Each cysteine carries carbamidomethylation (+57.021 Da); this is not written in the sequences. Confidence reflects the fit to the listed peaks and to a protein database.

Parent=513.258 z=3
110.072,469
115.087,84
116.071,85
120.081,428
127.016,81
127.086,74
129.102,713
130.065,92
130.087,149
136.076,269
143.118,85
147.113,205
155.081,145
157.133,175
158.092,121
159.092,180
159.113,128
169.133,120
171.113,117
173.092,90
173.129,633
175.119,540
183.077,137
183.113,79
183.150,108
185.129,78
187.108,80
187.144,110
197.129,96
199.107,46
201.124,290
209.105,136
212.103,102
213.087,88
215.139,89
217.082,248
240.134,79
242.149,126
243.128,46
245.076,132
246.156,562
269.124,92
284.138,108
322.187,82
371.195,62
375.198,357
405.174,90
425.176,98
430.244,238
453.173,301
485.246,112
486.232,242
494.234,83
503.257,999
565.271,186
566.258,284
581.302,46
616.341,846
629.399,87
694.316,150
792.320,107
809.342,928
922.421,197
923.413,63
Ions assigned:
  110.072 Imm-H
  158.092 y1-NH3
  175.119 y1
  209.105 internal AH
  217.082 a2
  242.149 internal LQ
  243.128 y4-H2O++
  245.076 b2
  246.156 y2
  322.187 internal AHL
  371.195 internal LQE
  375.198 y3
  405.174 b7++
  425.176 a4
  453.173 b4
  485.246 y4-H2O
  486.232 y4-NH3
  494.234 internal HLQD
  503.257 y4
  566.258 b5
  616.341 y5
  694.316 b6
  792.320 b7-NH3
  809.342 b7
  922.421 b8
Matches:
  DEAHLQDILQEAR - 0.99
Explained intensity: 55% | Backbone bonds with an ion: 10 of 12 | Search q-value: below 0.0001 | Protein match: Phosphoglucomutase (pgm, Q1D2S8) | Residues: 523-535 | Observed mass: 1536.752 Da

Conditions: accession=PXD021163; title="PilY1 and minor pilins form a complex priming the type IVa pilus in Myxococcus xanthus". The sample was obtained from Myxococcus xanthus DK 1622. The sample: strain: DK1622 derivative. The sample was digested using trypsin. Spectra from Q Exactive.